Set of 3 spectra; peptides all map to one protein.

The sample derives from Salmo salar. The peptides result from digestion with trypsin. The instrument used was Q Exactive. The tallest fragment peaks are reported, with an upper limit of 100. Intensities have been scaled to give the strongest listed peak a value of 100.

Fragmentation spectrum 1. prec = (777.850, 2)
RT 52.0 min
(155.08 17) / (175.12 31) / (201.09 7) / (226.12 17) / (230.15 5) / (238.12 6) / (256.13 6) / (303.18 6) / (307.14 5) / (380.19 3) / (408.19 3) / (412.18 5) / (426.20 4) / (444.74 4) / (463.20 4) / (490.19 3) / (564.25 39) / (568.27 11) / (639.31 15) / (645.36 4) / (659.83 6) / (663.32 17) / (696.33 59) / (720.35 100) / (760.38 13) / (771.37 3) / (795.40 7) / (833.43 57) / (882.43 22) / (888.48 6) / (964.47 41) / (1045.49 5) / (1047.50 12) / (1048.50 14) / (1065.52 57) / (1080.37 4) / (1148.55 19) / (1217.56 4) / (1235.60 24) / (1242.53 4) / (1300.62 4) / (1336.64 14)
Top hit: GPTSM[Oxidation]TMLGVTC[Carbamidomethyl]QR (0.90)
Explained peaks: 175.12 y1 | 303.18 y2 | 463.20 y3 | 564.25 y4 | 663.32 y5 | 720.35 y6 | 833.43 y7 | 964.47 y8 | 1065.52 y9 | 155.08 b2 | 256.13 b3 | 490.19 b5 | 1047.50 y9-H2O | 1048.50 y9-NH3 | 1148.55 y10-CH4SO | 1336.64 y12-CH4SO | 238.12 b3-H2O | 426.20 b5-CH4SO | 771.37 b8-CH4SO

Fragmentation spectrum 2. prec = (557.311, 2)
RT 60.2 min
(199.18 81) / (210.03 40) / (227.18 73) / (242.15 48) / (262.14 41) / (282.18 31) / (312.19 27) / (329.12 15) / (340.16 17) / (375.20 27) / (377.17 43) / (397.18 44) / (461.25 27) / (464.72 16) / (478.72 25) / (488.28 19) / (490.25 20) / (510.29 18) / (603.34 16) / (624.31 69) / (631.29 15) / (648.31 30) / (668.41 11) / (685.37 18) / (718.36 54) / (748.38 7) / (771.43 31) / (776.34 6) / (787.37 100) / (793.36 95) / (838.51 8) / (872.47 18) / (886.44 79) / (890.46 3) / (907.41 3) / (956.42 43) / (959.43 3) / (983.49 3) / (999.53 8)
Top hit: LQTPALIN[Deamidated]DK (0.98)
Explained peaks: 262.14 y2 | 377.17 y3 | 490.25 y4 | 603.34 y5 | 771.43 y7 | 872.47 y8 | 242.15 b2

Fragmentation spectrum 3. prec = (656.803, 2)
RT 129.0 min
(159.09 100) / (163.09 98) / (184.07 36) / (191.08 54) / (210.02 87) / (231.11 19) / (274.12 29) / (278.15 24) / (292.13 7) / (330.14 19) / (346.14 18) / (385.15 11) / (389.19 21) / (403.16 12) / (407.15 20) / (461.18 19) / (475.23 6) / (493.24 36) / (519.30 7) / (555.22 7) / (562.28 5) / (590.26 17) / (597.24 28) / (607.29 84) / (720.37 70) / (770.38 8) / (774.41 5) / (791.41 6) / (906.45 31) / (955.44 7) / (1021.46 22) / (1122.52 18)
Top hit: [Carbamyl]-FTDWINSQMK (0.90)
Explained peaks: 278.15 y2 | 493.24 y4 | 607.29 y5 | 720.37 y6 | 906.45 y7 | 1021.46 y8 | 1122.52 y9 | 191.08 b1 | 292.13 b2 | 407.15 b3 | 389.19 y3-NH3 | 475.23 y4-H2O | 590.26 y5-NH3 | 274.12 b2-H2O | 163.09 a1 | 330.14 int(NSQ) | 385.15 int(TDW-H2O) | 403.16 int(TDW) | 461.18 int(NSQM) | 159.09 W immonium

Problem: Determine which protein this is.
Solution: Plasminogen (plg, A0A1S3S8H0).

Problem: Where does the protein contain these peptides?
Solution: GPTSMTMLGVTCQR (487-500), LQTPALINDK (665-674), FTDWINSQMK (793-802).

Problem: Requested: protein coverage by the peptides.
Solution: 4% of the sequence (34 out of 805 residues).